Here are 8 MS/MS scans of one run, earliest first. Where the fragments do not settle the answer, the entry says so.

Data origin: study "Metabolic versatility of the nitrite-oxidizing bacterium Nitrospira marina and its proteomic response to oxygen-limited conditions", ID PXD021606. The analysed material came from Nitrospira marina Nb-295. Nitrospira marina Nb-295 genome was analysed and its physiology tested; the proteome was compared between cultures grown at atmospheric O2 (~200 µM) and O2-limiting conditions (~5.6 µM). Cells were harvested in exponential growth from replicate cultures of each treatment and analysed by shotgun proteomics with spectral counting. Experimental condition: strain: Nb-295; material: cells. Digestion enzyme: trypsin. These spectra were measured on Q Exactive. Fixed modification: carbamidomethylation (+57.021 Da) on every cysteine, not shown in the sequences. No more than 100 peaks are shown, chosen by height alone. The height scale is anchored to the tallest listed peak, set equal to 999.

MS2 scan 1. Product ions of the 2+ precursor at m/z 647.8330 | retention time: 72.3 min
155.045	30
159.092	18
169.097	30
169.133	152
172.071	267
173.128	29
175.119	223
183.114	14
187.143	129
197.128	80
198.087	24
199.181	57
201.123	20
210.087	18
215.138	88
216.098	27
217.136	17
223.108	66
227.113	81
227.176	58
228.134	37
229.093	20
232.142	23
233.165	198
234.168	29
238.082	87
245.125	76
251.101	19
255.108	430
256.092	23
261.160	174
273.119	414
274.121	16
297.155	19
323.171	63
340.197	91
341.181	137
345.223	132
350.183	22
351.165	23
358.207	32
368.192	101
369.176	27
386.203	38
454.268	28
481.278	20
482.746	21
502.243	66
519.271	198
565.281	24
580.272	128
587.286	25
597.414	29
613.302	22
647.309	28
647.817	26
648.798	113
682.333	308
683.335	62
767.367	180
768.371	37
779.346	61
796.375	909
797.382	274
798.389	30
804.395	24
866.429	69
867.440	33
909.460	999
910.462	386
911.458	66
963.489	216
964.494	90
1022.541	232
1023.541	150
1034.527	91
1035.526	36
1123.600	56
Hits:
- GNTLLNYCGIR[Methyl] (confidence 35%)
Observed mass: 1293.651 Da
Annotation:
155.045: b2-NH3
172.071: b2
187.143: int. TL-CO
197.128: int. TL-H2O
198.087: int. NT-H2O
199.181: int. LL-CO
215.138: int. TL
216.098: int. NT
227.176: int. LL
228.134: int. LN
245.125: a3
255.108: b3-H2O
256.092: b3-NH3
273.119: b3
274.121: b3 iso1
358.207: a4
368.192: b4-H2O
369.176: b4-NH3
386.203: b4
481.278: b5-H2O
502.243: y4-NH3
519.271: y4
682.333: y5
683.335: y5 iso1
779.346: y6-NH3
796.375: y6
797.382: y6 iso1
798.389: y6 iso2
909.460: y7
910.462: y7 iso1
911.458: y7 iso2
1022.541: y8
1023.541: y8 iso1
1123.600: y9

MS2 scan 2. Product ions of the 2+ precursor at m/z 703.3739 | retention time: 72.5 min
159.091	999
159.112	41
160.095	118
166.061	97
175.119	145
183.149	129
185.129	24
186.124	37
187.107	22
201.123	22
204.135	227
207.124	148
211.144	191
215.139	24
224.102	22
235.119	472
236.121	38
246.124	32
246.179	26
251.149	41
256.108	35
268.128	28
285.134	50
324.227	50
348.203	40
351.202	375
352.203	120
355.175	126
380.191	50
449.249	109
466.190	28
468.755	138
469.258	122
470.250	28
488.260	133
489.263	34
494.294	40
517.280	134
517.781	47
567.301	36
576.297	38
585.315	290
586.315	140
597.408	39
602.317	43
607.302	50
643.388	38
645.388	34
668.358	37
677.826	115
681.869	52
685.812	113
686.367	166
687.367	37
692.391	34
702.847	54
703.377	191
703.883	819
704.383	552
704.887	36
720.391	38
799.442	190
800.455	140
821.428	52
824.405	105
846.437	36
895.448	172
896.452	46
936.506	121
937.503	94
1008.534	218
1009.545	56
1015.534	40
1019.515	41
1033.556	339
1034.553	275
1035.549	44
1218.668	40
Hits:
- VAW[Oxidation]PHLTPHFGK (confidence 60%)
Observed mass: 1404.733 Da
Annotation:
159.091: immonium W
160.095: immonium W iso1
186.124: y2-H2O
187.107: y2-NH3
204.135: y2
207.124: int. PH-CO
215.139: int. LT
235.119: int. PH
236.121: int. PH iso1
251.149: int. HL
285.134: int. HF
348.203: int. PHL
351.202: y3
352.203: y3 iso1
355.175: b3-H2O
449.249: int. PHLT
468.755: y8++
469.258: y8++ iso1
470.250: y4-H2O
488.260: y4
489.263: y4 iso1
517.280: y9++
517.781: y9++ iso1
585.315: y5
586.315: y5 iso1
607.302: b5
668.358: y6-H2O
686.367: y6
687.367: y6 iso1
692.391: a6
720.391: b6
799.442: y7
821.428: b7
936.506: y8
937.503: y8 iso1
1015.534: y9-H2O
1033.556: y9
1034.553: y9 iso1
1035.549: y9 iso2

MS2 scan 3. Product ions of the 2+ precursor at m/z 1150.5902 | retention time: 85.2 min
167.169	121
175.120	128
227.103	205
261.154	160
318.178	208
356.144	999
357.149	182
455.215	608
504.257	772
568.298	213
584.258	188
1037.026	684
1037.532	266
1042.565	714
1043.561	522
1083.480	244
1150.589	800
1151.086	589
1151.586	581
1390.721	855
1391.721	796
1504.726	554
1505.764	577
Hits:
- IDPEEVINPNHPNLTIWGNK (confidence 90%)
Precursor mass error: +2.7 ppm
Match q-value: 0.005
Observed mass: 2299.166 Da
Annotation:
227.103: int. PE
261.154: y2
318.178: y3
356.144: int. PEE
357.149: int. PEE iso1
455.215: b4
504.257: y4
568.298: int. PEEVI
584.258: b5
1042.565: y9
1043.561: y9 iso1
1150.589: parent++
1151.086: parent++ iso1
1151.586: parent++ iso2
1390.721: y12
1391.721: y12 iso1

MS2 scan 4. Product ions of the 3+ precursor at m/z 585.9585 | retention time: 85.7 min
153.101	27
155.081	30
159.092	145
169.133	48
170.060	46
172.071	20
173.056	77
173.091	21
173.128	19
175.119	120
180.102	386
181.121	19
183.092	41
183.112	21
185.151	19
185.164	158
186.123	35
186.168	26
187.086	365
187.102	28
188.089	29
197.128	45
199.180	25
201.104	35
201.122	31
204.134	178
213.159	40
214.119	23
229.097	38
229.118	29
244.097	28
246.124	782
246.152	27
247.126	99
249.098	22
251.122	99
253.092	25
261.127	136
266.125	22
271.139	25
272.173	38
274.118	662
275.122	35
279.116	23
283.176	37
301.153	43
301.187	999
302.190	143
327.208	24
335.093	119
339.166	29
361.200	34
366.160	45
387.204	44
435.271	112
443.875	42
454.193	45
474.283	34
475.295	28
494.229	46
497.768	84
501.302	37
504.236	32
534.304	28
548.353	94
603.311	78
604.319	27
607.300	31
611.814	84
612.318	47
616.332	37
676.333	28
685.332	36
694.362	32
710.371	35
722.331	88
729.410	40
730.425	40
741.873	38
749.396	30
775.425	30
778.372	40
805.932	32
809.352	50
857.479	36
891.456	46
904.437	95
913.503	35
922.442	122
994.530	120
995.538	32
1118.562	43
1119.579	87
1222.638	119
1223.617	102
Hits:
- SWLM[Oxidation]PMHQLDSLPGK (confidence 75%)
Observed mass: 1754.854 Da
Annotation:
155.081: int. PG
159.092: immonium W
173.128: int. SL-CO
183.112: int. SL-H2O
186.123: y2-H2O
201.122: int. SL
204.134: y2
229.118: int. LD
246.124: a2
247.126: a2 iso1
261.127: int. LM[Oxidation]
266.125: int. HQ
274.118: b2
275.122: b2 iso1
283.176: y3-H2O
301.187: y3
302.190: y3 iso1
366.160: int. PMH
387.204: b3
497.768: y9++
501.302: y5
607.300: int. PMHQL
611.814: y11++
612.318: y11++ iso1
616.332: y6
676.333: y12-H2O++
685.332: y12++
722.331: int. PMHQLD
729.410: y7
741.873: y13++
857.479: y8
994.530: y9
995.538: y9 iso1

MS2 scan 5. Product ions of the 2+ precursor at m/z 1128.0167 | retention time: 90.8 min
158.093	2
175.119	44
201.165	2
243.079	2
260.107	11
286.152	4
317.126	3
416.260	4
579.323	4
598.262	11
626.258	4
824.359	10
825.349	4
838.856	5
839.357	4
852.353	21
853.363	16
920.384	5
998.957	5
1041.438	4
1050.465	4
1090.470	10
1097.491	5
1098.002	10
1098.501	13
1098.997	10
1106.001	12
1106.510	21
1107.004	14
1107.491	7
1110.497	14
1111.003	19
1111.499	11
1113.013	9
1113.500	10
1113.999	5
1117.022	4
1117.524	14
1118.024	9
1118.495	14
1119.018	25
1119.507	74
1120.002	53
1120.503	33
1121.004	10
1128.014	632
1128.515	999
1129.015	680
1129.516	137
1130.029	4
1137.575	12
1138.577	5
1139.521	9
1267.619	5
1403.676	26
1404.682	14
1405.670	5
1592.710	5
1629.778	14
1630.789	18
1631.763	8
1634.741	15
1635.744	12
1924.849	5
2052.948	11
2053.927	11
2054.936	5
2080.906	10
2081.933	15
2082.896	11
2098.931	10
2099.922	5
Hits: unassigned
Observed mass: 2254.019 Da

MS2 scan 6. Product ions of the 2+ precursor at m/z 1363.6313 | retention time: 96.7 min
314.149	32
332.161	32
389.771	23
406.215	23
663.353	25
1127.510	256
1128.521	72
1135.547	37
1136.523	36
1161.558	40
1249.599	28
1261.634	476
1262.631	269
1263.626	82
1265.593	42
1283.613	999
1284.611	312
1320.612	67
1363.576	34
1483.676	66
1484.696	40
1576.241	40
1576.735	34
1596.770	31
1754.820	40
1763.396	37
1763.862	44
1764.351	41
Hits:
- FTTICFDNELYANTGGQESGLMQK selected as M+2 (confidence 85%)
Observed mass: 2725.248 Da (M+2 peak)
Annotation:
332.161: b3-H2O
406.215: y3
663.353: y6
1135.547: y11
1249.599: y12
1320.612: y13
1483.676: y14
1596.770: y15

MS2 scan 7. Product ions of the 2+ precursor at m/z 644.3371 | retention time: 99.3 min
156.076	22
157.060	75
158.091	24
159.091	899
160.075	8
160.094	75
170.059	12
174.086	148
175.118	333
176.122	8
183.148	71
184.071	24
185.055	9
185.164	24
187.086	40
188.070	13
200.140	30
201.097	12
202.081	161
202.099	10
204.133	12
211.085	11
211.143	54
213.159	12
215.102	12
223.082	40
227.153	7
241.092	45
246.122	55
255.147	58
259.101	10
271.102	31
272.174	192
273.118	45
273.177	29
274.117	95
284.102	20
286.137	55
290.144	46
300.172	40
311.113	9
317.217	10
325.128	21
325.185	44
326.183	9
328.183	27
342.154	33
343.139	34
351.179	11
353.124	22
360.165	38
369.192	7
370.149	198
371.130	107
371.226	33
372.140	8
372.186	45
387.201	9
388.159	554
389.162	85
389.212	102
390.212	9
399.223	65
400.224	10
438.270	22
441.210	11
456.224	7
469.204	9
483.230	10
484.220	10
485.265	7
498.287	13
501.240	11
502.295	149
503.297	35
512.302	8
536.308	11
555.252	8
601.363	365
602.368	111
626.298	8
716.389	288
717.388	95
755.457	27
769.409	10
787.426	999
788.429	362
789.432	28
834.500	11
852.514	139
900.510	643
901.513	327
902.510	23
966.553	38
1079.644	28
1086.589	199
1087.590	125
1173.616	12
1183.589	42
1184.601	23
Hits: unassigned
Observed mass: 1286.660 Da

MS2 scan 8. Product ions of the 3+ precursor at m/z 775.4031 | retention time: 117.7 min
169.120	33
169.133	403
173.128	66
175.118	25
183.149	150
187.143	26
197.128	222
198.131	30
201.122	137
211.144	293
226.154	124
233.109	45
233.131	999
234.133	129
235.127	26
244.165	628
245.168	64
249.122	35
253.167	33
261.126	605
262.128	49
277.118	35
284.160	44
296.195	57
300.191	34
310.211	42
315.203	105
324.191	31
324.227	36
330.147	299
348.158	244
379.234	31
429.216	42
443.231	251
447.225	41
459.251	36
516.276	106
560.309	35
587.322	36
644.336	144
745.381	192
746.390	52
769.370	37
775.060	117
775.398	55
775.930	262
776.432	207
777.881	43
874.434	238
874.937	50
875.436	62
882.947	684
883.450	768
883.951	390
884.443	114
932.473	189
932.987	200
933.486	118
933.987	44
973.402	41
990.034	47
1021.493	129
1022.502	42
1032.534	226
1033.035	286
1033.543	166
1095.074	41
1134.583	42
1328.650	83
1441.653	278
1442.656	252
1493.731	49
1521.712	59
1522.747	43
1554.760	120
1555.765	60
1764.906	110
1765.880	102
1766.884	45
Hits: no confident match
Observed mass: 2323.187 Da